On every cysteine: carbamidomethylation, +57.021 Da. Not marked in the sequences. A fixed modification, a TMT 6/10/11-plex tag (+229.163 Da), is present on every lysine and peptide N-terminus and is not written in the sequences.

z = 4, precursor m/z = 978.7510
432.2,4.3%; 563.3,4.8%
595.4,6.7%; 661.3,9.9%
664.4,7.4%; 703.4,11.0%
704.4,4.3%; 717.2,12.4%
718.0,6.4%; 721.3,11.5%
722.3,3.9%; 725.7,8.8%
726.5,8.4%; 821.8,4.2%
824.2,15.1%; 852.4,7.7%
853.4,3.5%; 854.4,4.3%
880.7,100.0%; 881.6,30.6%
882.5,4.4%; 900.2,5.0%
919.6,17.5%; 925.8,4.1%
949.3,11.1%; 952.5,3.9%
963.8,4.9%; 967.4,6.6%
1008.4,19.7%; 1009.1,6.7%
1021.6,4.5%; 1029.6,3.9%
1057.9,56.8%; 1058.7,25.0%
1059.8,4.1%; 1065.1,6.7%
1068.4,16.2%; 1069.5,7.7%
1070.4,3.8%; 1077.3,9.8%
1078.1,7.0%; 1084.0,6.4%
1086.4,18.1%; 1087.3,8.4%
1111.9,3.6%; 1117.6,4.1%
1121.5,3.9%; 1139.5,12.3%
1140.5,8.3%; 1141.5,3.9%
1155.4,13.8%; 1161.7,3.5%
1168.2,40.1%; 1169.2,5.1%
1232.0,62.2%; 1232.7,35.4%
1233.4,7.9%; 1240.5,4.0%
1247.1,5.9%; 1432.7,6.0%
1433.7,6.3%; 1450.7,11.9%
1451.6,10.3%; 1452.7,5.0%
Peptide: FTQAGSEVSALLGRIPSAVGYQPTLATDMGTMQER
Match confidence: very high, 99%
Modified residues: only the fixed ones | Monoisotopic mass: 3910.9760 Da | Error: -0.3 ppm | Intensity explained: 54% | Cleavages seen: 14 of 34 | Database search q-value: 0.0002 | Organism: Homo sapiens
Peak identities: 880.7 = b15++, 1232.0 = b22++, 1057.9 = b19++, 1008.4 = b18++, 1086.4 = b20++, 1068.4 = y9, 824.2 = b14++, 1139.5 = y10, 1450.7 = y13, 721.3 = y6, 703.4 = y6-H2O, 1451.6 = y13 isotope, 1077.3 = y20++ or b20-H2O++, 725.7 = y13++, 1140.5 = y10 isotope, 1069.5 = y9 isotope, 852.4 = y7, 664.4 = y5, 967.4 = y8, 563.3 = y4, 432.2 = y3, 722.3 = y6 isotope, 1121.5 = y10-H2O, 853.4 = y7 isotope

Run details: Derived from Homo sapiens. Sample details: fraction: 2. The peptides result from digestion with trypsin. The instrument in this experiment was Orbitrap Fusion Lumos; ions were fragmented by CID. The fragment scans are low resolution (about ±0.5 m/z).